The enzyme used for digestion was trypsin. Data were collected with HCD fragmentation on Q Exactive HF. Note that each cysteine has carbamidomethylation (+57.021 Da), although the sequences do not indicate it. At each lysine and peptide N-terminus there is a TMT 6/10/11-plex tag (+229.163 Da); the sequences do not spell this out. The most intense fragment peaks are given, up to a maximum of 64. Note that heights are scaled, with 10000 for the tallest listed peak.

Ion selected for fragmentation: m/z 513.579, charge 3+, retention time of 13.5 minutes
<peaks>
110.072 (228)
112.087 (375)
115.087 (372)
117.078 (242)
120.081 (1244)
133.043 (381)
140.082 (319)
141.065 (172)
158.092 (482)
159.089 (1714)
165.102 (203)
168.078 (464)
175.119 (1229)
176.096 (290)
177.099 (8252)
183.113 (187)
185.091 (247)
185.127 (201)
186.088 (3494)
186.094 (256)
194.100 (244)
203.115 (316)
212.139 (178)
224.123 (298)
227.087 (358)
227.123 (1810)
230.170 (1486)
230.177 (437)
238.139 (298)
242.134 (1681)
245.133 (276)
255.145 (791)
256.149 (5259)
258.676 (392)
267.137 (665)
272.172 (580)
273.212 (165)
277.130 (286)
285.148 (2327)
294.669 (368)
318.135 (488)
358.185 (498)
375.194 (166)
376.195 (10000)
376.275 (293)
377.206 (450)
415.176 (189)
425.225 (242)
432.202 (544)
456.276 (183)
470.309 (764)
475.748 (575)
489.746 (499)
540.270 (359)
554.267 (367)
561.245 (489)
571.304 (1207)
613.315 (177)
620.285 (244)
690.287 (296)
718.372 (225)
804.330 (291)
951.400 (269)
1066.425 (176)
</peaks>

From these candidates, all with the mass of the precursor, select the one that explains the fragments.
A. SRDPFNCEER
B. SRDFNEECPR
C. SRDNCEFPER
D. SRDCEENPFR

B, sequence SRDFNEECPR.

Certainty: confident, 99%
Fragment matches: {"immonium R-NH3": 112.087, "immonium F": 120.081, "immonium C(cam)": 133.043, "y1-NH3+": 158.092, "y1+": 175.119, "cleaved tag": 230.170, "y2-NH3+": 255.145, "y2+": 272.172, "b3++": 294.669, "y3-NH3+": 415.176, "b5++": 425.225, "y3+": 432.202, "b2-NH3+": 456.276, "b6++": 489.746, "b7++": 554.267, "y4+": 561.245, "b3-NH3+": 571.304, "y5+": 690.287, "b4-NH3+": 718.372, "y6+": 804.330, "y7+": 951.400, "y8+": 1066.425}